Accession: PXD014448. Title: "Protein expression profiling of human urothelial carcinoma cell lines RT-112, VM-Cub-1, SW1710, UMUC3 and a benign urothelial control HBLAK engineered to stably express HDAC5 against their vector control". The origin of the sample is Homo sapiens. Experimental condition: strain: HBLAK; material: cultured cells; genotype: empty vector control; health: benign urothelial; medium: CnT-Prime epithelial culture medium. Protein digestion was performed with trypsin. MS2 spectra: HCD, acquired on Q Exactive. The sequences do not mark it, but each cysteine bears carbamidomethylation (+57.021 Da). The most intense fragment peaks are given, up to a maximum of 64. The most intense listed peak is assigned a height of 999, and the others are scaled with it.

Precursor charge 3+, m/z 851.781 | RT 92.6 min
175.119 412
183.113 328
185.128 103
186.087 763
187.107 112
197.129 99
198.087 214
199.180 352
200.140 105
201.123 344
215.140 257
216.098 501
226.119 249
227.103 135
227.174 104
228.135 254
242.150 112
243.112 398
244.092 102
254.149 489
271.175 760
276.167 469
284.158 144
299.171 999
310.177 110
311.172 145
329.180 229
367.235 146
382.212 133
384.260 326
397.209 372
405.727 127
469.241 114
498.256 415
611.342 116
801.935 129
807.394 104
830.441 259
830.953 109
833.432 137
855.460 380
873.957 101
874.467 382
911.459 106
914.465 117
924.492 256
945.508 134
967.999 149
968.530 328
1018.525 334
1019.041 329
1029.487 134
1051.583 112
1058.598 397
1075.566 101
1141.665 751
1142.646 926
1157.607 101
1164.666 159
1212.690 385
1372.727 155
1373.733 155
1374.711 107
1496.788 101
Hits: unassigned
Measured neutral mass: 2552.321 Da